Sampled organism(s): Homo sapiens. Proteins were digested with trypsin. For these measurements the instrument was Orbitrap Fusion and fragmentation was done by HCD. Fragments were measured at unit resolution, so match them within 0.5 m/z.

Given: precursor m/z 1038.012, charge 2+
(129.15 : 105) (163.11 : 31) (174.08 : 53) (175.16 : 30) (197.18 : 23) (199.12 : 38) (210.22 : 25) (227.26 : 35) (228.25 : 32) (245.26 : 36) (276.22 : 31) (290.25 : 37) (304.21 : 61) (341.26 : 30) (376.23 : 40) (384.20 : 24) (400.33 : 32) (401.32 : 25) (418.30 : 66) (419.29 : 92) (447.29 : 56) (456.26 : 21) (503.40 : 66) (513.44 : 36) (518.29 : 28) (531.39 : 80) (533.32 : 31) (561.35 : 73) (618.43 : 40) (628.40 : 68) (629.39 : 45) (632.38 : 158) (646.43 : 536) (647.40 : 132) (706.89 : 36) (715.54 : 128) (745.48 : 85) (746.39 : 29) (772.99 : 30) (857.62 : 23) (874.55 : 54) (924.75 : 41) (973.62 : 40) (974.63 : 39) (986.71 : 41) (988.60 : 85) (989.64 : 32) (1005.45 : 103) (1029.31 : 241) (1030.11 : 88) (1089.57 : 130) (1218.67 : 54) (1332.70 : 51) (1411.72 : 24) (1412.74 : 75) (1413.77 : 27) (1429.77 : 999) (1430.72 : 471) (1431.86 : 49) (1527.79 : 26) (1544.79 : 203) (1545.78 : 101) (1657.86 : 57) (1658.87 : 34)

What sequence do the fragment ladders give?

Precursor at m/z 1038.012 and 2+, hence neutral mass 2074.009 Da.

We read the y series from the C-terminus, starting from water plus a proton (19.018):
y1 175.16: +156.14 = R
y3 376.23: +201.07 = a gap that may be N + S (this step gives no order)
y4 447.29: +71.06 = A
y5 561.35: +114.06 = N
y6 632.38: +71.03 = A
y7 745.48: +113.10 = L/I
y8 874.55: +129.07 = E
y9 988.60: +114.05 = N
y10 1089.57: +100.97 = T
y11 1218.67: +129.10 = E
y12 1332.70: +114.03 = N
y13 1429.77: +97.07 = P
y14 1544.79: +115.02 = D
y15 1657.86: +113.07 = L/I
Step from the last y ion to MH+: 417.16 = a gap, left open

b series from the N-terminal end, starting value H+ (1.007):
b2 228.25: +227.24 = a gap that may be A + R, or K/Q + V, or L/I + N (this step gives no order)
b? 418.30: +190.05 = a gap that may be C + S (this step gives no order)
b? 531.39: +113.09 = L/I
b? 646.43: +115.04 = D
b? 857.62: +211.19 = a gap that may be N + P (this step gives no order)
b? 986.71: +129.09 = E

Sequence with mass gaps: (227.24 Da)(190.05 Da)LDPNETNELANA(201.07 Da)R. L = Leu or Ile.

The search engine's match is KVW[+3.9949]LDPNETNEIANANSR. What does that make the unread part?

KV weighs 227.163, for the gap of 227.24.
W[+3.9949] weighs 190.074, for the gap of 190.05.
NS weighs 201.075, for the gap of 201.07.
The peptide's calculated mass is 2074.008 Da.

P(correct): 90%
What each peak is:
- y1, 175.16
- b2-H2O, 210.22
- b2, 228.25
- y2-NH3, 245.26
- y3, 376.23
- b3-H2O, 400.33
- b3, 418.30
- y4, 447.29
- a4, 503.40
- b4-H2O, 513.44
- b4, 531.39
- y5, 561.35
- a5, 618.43
- b5-H2O, 628.40
- y6, 632.38
- b5, 646.43
- b5 13C, 647.40
- y13++ or a6, 715.54
- y7, 745.48
- y7 13C, 746.39
- y14++, 772.99
- b7, 857.62
- y8, 874.55
- y16++, 924.75
- b8, 986.71
- y9, 988.60
- y9 13C, 989.64
- parent-H2O++, 1029.31
- y10, 1089.57
- y11, 1218.67
- y12, 1332.70
- y13-H2O, 1411.72
- y13-NH3, 1412.74
- y13-NH3 13C, 1413.77
- y13, 1429.77
- y13 13C, 1430.72
- y14-NH3, 1527.79
- y14, 1544.79
- y14 13C, 1545.78
- y15, 1657.86
- y15 13C, 1658.87